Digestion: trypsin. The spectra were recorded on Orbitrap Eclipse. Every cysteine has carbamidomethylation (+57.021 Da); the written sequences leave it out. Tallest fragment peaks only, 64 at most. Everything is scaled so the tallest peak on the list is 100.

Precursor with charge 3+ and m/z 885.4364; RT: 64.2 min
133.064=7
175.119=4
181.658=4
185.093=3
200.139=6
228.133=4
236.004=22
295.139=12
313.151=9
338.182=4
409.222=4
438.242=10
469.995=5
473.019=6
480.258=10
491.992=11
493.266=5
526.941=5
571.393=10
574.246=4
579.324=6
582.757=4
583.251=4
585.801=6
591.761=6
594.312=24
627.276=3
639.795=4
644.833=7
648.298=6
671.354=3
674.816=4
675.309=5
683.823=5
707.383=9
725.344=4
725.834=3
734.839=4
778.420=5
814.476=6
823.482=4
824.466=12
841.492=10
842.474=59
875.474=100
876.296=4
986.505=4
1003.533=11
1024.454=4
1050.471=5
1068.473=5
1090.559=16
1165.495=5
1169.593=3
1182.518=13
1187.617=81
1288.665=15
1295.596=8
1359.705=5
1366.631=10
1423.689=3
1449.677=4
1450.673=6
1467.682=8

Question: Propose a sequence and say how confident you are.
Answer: {"GTSANQDGHTVNIATPSQPAQVAAYR": "very high"}

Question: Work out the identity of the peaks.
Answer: 175.119 y1, 338.182 y2, 409.222 y3, 480.258 y4, 579.324 y5, 707.383 y6, 778.420 y7, 875.474 y8, 438.242 y8++, 1003.533 y9, 1090.559 y10, 1187.617 y11, 594.312 y11++, 1288.665 y12, 644.833 y12++, 1359.705 y13, 1169.593 y22++, 1068.473 b11, 1182.518 b12, 591.761 b12++, 1295.596 b13, 648.298 b13++, 1366.631 b14, 683.823 b14++, 1467.682 b15, 986.505 y9-NH3, 585.801 y11-NH3++, 671.354 y13-H2O++, 1050.471 b11-H2O, 1165.495 b12-NH3, 582.757 b12-H2O++, 583.251 b12-NH3++, 639.795 b13-NH3++, 674.816 b14-H2O++, 675.309 b14-NH3++, 1449.677 b15-H2O, 725.344 b15-H2O++, 725.834 b15-NH3++, 185.093 internal-PS, 200.139 internal-NI-CO, 228.133 internal-NI, 295.139 internal-PSQ-H2O, 313.151 internal-PSQ, 1450.673 b15-H2O 13C